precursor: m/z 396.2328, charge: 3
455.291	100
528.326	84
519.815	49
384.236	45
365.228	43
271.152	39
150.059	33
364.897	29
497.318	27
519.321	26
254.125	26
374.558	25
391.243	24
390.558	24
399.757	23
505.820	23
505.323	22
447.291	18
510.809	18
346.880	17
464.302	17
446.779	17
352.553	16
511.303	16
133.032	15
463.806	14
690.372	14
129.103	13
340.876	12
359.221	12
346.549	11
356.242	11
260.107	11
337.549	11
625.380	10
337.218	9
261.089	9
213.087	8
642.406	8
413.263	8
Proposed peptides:
1. NRLLQRKQM - near certain
Mods: none; Molecular formula: C49H91N19O13S; Theoretical neutral mass: 1185.6764 Da; Intensity explained: 47%; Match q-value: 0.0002; Source protein: Small ribosomal subunit protein eS24 (RPS24, P62847); Location: 15-23; Organism: Homo sapiens; Order not shown by the fragments: N1-R2
Ions assigned: 150.059 y1+, 690.372 y5+, 271.152 b2+, 384.236 b3+, 497.318 b4+, 625.380 b5+, 391.243 b6++, 455.291 b7++, 519.321 b8++, 260.107 y2-H2O+, 261.089 y2-NH3+, 254.125 b2-NH3+, 446.779 b7-NH3++, 510.809 b8-NH3++, 356.242 a3+, 390.558 p-NH3+++, 413.263 int QRK

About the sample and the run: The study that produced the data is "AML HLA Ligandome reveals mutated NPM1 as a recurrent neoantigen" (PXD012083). The material is from Homo sapiens. Sample conditions: clinical group: acute myeloid leukemia; extract: HLA-bound peptides (immunoprecipitation). The peptides were analyzed without enzymatic digestion. Fragmentation = HCD.